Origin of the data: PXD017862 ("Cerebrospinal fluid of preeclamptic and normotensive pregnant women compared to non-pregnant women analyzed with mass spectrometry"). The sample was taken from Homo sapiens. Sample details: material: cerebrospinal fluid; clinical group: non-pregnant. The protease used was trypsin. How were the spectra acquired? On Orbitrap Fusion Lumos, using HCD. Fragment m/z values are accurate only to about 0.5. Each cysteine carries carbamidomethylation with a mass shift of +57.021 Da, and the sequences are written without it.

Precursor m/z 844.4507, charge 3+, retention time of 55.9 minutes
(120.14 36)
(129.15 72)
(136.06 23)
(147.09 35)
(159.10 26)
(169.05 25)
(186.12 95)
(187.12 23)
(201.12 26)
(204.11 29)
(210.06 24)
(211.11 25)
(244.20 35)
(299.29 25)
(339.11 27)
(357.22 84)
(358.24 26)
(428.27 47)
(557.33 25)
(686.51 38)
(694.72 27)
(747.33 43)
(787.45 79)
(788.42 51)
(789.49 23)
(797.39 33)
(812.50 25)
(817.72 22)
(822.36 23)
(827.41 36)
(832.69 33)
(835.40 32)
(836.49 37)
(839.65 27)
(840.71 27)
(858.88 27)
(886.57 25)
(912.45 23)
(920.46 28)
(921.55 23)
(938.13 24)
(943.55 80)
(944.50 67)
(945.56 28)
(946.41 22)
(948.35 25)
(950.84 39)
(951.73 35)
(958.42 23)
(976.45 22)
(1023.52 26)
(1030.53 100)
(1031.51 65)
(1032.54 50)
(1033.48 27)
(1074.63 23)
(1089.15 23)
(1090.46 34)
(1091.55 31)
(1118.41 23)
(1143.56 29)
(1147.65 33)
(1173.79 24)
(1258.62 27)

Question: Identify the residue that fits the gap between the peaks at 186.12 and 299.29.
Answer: Gap 113.17: leucine or isoleucine (L/I), residue mass 113.08.

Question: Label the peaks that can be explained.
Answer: {"147.09": "y1 +K", "357.22": "y3 +PL", "428.27": "y4 +A", "557.33": "y5 +E", "787.45": "y7 +TE", "886.57": "y8 +V", "943.55": "y9 +G", "1030.53": "y10 +S", "1143.56": "y11 +L", "1258.62": "y12 +D", "1173.79": "y23(2+)", "186.12": "b2 +GQ", "299.29": "b3 +L", "797.39": "b8", "694.72": "b14(2+)", "129.15": "y1-H2O", "858.88": "y17-H2O(2+)", "169.05": "b2-NH3", "339.11": "b4-NH3", "1023.52": "y20-NH3(2+) or y20-H2O(2+)", "120.14": "immonium F", "358.24": "y3 M+1", "788.42": "y7 M+1"}

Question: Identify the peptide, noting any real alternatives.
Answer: GQLGITKVFSNGADLSGVTEEAPLK
How sure: 0.99

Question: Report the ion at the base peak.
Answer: The m/z 1030.53 peak is y10, meaning the last 10 residues (SGVTEEAPLK), charge 1+.

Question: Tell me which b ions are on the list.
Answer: b2, b3, b8 and b14.

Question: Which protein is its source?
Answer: Alpha-1-antitrypsin (SERPINA1, P01009), residues 328 to 352.

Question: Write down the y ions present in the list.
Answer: y1, y3, y4, y5, y7, y8, y9, y10, y11, y12 and y23.